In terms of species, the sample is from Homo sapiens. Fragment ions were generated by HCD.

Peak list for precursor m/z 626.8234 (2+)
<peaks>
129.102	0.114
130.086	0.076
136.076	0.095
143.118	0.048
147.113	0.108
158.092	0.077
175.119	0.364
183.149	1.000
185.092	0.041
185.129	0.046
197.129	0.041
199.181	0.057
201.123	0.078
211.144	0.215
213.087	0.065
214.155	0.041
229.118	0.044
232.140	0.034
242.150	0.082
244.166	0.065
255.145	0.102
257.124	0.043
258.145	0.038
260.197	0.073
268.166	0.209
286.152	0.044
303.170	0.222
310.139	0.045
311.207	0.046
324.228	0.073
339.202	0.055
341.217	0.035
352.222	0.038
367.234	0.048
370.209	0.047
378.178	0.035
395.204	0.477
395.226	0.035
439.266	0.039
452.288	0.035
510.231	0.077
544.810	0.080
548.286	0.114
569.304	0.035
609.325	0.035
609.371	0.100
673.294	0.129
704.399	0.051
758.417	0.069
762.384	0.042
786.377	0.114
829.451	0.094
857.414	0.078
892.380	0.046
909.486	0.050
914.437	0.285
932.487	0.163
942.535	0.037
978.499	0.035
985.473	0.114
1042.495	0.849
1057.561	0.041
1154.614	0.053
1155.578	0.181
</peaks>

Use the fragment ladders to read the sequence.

At charge 2+, a precursor m/z of 626.8234 gives a neutral mass of 1251.632 Da.

y fragments, read from the C-terminus, starting with one water and one proton (19.018):
y1 175.119: +156.101 = R
y2 232.140: +57.021 = G
y3 395.204: +163.064 = Y
y4 510.231: +115.027 = D
y5 673.294: +163.063 = Y
y6 786.377: +113.083 = L/I
y7 857.414: +71.037 = A
y8 914.437: +57.023 = G
y9 985.473: +71.036 = A
y10 1042.495: +57.022 = G
y11 1155.578: +113.083 = L/I
Mass difference, last y ion to MH+: 97.06 = P

b ladder, starting at 1.007 for a proton, read from the N-terminus:
b2 211.144: +210.137 = tentatively L/I + P, order unknown
b3 268.166: +57.022 = G
b4 339.202: +71.036 = A

The peptide that matches is PIGAGALYDYGR, with a calculated mass of 1251.625 Da. The ladders do not distinguish L from I.

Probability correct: 0.99
Assigned peaks: 136.076 = imm(Y), 158.092 = y1-NH3, 175.119 = y1, 183.149 = a2, 185.129 = int. AL, 211.144 = b2, 232.140 = y2, 242.150 = int. IGA, 257.124 = int. GAGA, 268.166 = b3, 311.207 = a4, 339.202 = b4, 378.178 = y3-NH3, 395.204 = y3, 510.231 = y4, 673.294 = y5, 786.377 = y6, 857.414 = y7, 914.437 = y8, 985.473 = y9, 1042.495 = y10, 1155.578 = y11